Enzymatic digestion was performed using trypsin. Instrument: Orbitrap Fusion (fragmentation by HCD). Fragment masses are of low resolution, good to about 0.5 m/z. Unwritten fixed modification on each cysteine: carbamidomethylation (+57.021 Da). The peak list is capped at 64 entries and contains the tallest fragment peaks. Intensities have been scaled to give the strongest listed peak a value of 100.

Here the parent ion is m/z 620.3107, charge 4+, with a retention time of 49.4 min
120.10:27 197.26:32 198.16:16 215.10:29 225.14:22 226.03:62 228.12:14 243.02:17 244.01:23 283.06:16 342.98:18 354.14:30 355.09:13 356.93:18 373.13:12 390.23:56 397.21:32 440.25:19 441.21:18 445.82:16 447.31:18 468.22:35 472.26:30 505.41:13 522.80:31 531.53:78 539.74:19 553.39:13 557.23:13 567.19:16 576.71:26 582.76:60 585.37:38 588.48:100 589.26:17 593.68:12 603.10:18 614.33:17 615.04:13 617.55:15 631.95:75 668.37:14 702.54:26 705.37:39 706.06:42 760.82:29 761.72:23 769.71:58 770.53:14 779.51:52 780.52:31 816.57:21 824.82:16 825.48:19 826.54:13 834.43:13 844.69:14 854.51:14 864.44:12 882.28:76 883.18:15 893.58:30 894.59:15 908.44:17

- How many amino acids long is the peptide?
  The peptide has 22 residues.

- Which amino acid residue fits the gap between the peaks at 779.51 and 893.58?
  The peaks are 114.07 apart, matching asparagine (N) with residue mass 114.04.

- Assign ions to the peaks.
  {"440.25": "y3 +HRK", "553.39": "y4 +I", "779.51": "y6 +PE", "893.58": "y7 +N", "531.53": "y9^2 +PA", "631.95": "y11^2 +SN", "705.37": "y12^2 +F", "769.71": "y13^2 +Q", "882.28": "y15^2 +PQ", "243.02": "b2 +EI", "585.37": "b6", "225.14": "b2-H2O", "397.21": "b4-H2O", "468.22": "b5-H2O", "215.10": "a2", "588.48": "y15^3 or y10^2", "120.10": "imm F", "780.52": "y6+i", "894.59": "y7+i"}

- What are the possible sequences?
  #1 EIDGAVMPQQFSNPANPEIHRK [99%]